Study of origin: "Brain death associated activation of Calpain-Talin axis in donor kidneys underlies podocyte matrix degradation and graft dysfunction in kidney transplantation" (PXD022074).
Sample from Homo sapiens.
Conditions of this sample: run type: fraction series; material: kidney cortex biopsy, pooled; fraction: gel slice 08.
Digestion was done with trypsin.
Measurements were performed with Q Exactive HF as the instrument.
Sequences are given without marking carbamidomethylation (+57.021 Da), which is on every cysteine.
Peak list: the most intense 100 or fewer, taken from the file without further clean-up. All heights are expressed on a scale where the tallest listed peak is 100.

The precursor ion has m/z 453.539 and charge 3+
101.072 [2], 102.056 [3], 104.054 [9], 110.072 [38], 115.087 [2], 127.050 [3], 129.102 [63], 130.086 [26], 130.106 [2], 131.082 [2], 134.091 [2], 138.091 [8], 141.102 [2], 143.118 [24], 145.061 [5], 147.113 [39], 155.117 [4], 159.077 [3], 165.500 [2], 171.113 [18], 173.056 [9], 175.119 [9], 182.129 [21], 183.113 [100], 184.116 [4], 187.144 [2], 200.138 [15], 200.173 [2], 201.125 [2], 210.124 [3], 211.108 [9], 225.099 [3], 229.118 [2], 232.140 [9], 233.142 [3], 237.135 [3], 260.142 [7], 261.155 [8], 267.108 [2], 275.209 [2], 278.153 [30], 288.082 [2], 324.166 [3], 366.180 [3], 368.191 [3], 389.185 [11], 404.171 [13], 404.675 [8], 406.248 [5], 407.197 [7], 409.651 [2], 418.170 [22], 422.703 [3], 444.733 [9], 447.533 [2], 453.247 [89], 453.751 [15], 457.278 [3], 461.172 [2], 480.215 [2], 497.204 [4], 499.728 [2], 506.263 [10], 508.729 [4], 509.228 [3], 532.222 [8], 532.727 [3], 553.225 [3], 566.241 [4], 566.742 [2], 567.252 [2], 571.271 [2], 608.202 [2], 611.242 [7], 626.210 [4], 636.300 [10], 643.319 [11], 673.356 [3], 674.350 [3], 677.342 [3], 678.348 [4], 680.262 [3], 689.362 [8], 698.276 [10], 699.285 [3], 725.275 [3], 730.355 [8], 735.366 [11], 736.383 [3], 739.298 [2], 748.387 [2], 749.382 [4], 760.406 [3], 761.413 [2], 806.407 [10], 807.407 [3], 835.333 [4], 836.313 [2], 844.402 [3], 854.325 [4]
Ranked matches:
* QVDGDNSHVEMK, 0.99
Mods: none
Theoretical neutral mass: 1357.5932 Da
Protein: Transferrin receptor protein 1 (TFRC, P02786)
Order not fixed by the main ion series: Q1-V2
Fragment matches: 129.102 is y1-H2O, 147.113 is y1, 110.072 is imm H, 278.153 is y2, 130.086 is y1-NH3, 418.170 is b8-H2O++, 200.138 is a2, 389.185 is y3-H2O, 643.319 is y5, 698.276 is b7-H2O, 506.263 is y4, 211.108 is b2-NH3, 104.054 is imm M, 730.355 is y6, 532.222 is b10-H2O++, 407.197 is y3, 611.242 is b6-H2O, 260.142 is y2-H2O, 508.729 is y9++, 497.204 is b5-H2O, 566.241 is y10++, 835.333 is b8-H2O, 210.124 is b2-H2O, 422.703 is y7++, 509.228 is y9++ isotope, 366.180 is HVE internal, 532.727 is b10-H2O++ isotope, 844.402 is y7, 102.056 is imm E, 324.166 is SHV internal, 699.285 is b7-H2O isotope, 447.533 is parent-H2O+++, 836.313 is b8-NH3, 101.072 is a1, 480.215 is y8++, 566.742 is y10++ isotope, 130.106 is y1-H2O isotope, 288.082 is DGD internal, 499.728 is y9-H2O++